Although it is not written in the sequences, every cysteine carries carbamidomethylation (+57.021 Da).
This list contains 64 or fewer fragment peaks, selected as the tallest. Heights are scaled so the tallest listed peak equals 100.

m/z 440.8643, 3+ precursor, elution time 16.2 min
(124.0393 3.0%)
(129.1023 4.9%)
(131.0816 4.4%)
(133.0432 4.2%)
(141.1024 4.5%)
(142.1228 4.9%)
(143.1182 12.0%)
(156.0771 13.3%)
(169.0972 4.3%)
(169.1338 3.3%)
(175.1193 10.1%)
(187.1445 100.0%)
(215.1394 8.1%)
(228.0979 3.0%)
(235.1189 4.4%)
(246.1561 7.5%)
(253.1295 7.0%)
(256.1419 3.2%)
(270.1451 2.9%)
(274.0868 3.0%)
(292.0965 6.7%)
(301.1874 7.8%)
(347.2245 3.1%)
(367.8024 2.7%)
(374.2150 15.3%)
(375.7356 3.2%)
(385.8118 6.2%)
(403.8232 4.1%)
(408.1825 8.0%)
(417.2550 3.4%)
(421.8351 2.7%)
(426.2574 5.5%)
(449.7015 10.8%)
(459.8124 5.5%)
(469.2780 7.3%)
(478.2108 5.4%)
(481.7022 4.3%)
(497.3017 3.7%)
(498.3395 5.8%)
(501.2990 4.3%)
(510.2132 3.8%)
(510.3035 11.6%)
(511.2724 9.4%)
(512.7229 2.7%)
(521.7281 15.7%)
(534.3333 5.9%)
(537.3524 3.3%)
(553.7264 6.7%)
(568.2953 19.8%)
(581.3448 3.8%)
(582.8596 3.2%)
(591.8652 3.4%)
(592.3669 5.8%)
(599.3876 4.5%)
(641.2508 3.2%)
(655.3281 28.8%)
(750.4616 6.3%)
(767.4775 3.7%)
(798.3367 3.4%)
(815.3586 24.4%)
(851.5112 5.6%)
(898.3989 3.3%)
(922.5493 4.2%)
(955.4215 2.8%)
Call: TLSGM[Oxidation]CSGHQAR (prob. 99%)
Modified residues: oxidation on M5 | Molecular formula: C50H85N19O19S2 | Calculated mass: 1319.5711 Da | Bond coverage: 10 of 11 | From protein: Protein unc-45 homolog B (UNC45B, Q8IWX7) | Position in protein: 202-213
Peak labels: 133.0432 (Imm-C(cam)), 175.1193 (y1+), 187.1445 (a2+), 215.1394 (b2+), 246.1561 (y2+), 256.1419 (y4++), 274.0868 (SGM[Oxidation]-H2O internal), 292.0965 (SGM[Oxidation] internal), 374.2150 (y3+), 408.1825 (y7++), 449.7015 (y8-CH4SO++), 478.2108 (y9-CH4SO++), 481.7022 (y8++), 510.2132 (y9++), 511.2724 (y4+), 521.7281 (y10-CH4SO++), 553.7264 (y10++), 568.2953 (y5+), 655.3281 (y6+), 798.3367 (y7-NH3+), 815.3586 (y7+), 898.3989 (y8-CH4SO+), 955.4215 (y9-CH4SO+)

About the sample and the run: The specimen is from Homo sapiens. Recorded for this sample: clinical group: histologically normal; time: fetal; material: heart; extract: basic reversed-phase peptide fractionation; method: basic reversed-phase fractionation, LTQ Orbitrap Elite; fraction: 11. The digestion used trypsin. Fragmentation was done with HCD.